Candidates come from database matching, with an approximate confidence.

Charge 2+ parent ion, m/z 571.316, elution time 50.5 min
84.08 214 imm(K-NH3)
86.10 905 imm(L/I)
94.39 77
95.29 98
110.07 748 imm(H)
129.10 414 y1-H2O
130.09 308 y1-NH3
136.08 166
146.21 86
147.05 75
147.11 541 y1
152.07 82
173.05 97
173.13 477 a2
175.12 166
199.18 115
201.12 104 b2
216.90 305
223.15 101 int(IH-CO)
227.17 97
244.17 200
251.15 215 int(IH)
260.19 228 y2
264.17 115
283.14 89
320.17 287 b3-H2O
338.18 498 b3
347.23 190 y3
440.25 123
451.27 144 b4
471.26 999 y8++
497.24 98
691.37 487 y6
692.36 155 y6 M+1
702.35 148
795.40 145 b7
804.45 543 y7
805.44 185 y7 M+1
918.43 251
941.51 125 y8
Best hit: SIHLTQDSLK, 99%
Molecular formula: C49H84N14O17
Share of listed intensity explained: 77%
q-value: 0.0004
From protein: Zona pellucida-binding protein 1 (Zpbp, Q62522)
Residues: 52-61
Organism: Mus musculus
Neutral mass: 1140.617 Da
Residues whose order the peaks leave open: S1-I2, T5-D7

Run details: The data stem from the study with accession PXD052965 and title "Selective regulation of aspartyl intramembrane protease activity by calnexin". Sample source (organism): Mus musculus. The study characterises the in vivo interactome of the testis-specific intramembrane protease SPPL2c. SPPL2c complexes were immunoprecipitated with anti-SPPL2c beads from testis lysates of wild type and SPPL2c-deficient mice and analysed by label-free LC-MS/MS to find co-purified partners. Recorded for this sample: material: testis; treatment: immunoprecipitation with anti-SPPL2c beads; extract: 0.5% DDM lysate, on-bead tryptic digest. The proteins had been digested by trypsin. MS/MS acquired on Q Exactive HF.